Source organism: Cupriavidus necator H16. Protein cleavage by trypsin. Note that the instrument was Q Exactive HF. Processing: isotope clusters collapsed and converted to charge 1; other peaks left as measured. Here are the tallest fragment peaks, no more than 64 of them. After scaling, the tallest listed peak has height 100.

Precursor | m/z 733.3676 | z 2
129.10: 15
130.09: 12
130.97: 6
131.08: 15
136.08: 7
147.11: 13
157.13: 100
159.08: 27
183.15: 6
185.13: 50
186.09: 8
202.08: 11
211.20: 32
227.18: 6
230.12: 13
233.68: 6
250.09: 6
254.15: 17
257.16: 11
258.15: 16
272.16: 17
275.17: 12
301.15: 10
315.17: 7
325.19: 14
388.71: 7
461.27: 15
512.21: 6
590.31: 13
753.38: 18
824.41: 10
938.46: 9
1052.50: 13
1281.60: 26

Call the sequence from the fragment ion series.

Precursor neutral mass is 1464.721 Da (m/z 733.3676, charge state 2+).

y ladder, starting at 19.018 for water plus a proton, read from the C-terminus:
y1 147.11: +128.09 = K
y2 275.17: +128.06 = Q
y4 461.27: +186.10 = a gap consistent with S + V
y5 590.31: +129.04 = E
y6 753.38: +163.07 = Y
y7 824.41: +71.03 = A
y8 938.46: +114.05 = N
y9 1052.50: +114.04 = N
y? 1281.60: +229.10 = a gap consistent with Q + T
From the last y ion to the intact peptide (MH+): 184.13 = a gap consistent with A + L/I

b ions, from the N-terminus, starting at a proton (1.007):
b2 185.13: +184.12 = a gap consistent with A + L/I
b3 272.16: +87.03 = S

The complement of y 1052.50 lies 142.08 from b 272.16: possibly A + A

The steps fix [184.12]S[142.08]NNAYE[186.10]QK, where a mass stands for residues that they leave open.

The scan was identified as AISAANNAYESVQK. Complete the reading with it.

- AI: calculated 184.121, observed 184.12
- AA: calculated 142.074, observed 142.08
- SV: calculated 186.100, observed 186.10
The peptide's calculated mass is 1464.721 Da.

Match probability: 99%
Annotation:
a2	157.13
b2	185.13
internal-SA	159.08
y12	1281.60
y6	753.38
b3	272.16
b3-H2O	254.15
y2-NH3	258.15
y1-H2O	129.10
y4	461.27
internal-SA-CO	131.08
b4-H2O	325.19
y5	590.31
y9	1052.50
y1	147.11
internal-SAA	230.12
y2	275.17
y1-NH3	130.09
y2-H2O	257.16
y7	824.41
y8	938.46
internal-AN	186.09
imm. Y	136.08
internal-SVQ	315.17